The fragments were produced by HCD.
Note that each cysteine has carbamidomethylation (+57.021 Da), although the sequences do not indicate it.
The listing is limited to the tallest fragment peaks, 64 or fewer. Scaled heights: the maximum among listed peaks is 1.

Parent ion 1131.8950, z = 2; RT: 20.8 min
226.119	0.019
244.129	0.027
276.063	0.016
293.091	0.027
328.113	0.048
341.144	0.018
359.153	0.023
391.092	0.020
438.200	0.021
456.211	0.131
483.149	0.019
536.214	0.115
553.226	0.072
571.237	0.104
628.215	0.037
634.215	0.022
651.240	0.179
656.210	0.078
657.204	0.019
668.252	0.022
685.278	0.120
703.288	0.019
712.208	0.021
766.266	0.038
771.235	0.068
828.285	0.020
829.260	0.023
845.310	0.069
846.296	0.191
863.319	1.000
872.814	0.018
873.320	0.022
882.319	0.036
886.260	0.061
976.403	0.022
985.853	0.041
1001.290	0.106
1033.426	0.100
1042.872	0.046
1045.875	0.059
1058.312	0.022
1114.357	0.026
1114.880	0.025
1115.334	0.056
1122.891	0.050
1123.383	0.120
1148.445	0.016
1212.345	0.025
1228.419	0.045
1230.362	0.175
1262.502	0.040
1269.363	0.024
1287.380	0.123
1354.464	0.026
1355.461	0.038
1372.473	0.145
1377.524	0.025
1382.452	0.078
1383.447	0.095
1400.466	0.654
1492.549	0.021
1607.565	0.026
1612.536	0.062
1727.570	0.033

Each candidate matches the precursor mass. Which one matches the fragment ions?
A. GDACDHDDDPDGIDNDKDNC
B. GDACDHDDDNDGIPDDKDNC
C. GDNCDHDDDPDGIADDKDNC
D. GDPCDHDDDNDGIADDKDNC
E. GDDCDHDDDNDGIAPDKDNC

The answer is B.

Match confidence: near certain, 99%
Explained peaks:
244.129	internal DK
276.063	y2-NH3
293.091	y2
328.113	internal PDD
359.153	internal DDK
391.092	y3-NH3
456.211	internal PDDK
483.149	internal DHDD
536.214	y4
571.237	internal PDDKD
628.215	a6
634.215	y5-NH3
651.240	y5
656.210	b6
685.278	internal PDDKDN
766.266	y6
771.235	b7
845.310	y7-H2O
846.296	y7-NH3
863.319	y7
872.814	y15++
873.320	y15++ iso1
886.260	b8
976.403	y8
985.853	b18++
1001.290	b9
1033.426	y9
1042.872	b19++
1045.875	y18++
1115.334	b10
1122.891	prec-H2O++
1123.383	prec-NH3++
1148.445	y10
1212.345	b11-H2O
1230.362	b11
1262.502	y11
1269.363	b12-H2O
1287.380	b12
1372.473	a13
1377.524	y12
1382.452	b13-H2O
1383.447	b13-NH3
1400.466	b13
1492.549	y13
1607.565	y14
1612.536	b15
1727.570	b16